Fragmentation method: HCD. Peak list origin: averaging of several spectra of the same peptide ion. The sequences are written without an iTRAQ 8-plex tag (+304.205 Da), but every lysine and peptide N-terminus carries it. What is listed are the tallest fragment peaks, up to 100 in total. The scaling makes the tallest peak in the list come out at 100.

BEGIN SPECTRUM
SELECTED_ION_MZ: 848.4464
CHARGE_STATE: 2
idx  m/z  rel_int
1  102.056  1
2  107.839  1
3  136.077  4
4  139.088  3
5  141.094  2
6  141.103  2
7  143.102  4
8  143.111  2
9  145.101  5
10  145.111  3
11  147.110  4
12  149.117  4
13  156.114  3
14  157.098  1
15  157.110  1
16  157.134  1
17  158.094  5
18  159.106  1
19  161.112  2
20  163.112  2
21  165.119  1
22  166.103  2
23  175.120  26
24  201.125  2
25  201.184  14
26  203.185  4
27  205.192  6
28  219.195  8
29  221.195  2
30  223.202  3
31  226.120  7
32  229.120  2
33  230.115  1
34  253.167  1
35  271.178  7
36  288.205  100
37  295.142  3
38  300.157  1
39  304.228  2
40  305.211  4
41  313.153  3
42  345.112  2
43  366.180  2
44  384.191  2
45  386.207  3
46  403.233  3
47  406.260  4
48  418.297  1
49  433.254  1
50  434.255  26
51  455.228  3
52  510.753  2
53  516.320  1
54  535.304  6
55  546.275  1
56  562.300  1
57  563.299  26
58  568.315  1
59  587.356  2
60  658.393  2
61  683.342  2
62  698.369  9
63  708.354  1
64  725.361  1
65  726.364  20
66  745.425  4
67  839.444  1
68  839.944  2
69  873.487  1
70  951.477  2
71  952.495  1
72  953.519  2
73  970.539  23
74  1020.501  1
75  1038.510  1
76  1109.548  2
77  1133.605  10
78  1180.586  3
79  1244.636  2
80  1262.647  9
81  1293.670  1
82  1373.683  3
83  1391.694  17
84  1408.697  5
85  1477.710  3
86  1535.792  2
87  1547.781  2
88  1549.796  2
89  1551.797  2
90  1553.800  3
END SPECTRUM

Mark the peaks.
102.056  immonium E
136.077  immonium Y
157.110  y1-18
158.094  y1-17
175.120  y1
201.125  int ID-28
226.120  int PQ
229.120  int ID
230.115  int SAA
271.178  y2-17
288.205  y2
295.142  int PQS-18
300.157  int AID
305.211  tag ion
313.153  int PQS
384.191  int PQSA
386.207  y3-17
403.233  y3
406.260  a1
434.255  b1
455.228  int PQSAA
516.320  y4
535.304  a2
563.299  b2
568.315  int PQSAAI
587.356  y5
658.393  y6
698.369  a3
708.354  b3-18
726.364  b3
745.425  y7
839.444  precursor-18(2+)
839.944  precursor-17(2+)
873.487  y8
951.477  b5
952.495  b5 isotope
953.519  y9-17
970.539  y9
1020.501  b6-18
1038.510  b6
1109.548  b7
1133.605  y10
1180.586  b8
1244.636  y11-18
1262.647  y11
1293.670  b9
1408.697  b10

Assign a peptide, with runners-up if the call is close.
EEYPQSAAIDLR, probability 0.99

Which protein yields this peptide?
Glutamate decarboxylase alpha (gadA, P69908), residues 88 to 99; it is shared, with other genes numbering 1.

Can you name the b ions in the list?
b1, b2, b3, b5, b6, b7, b8, b9 and b10.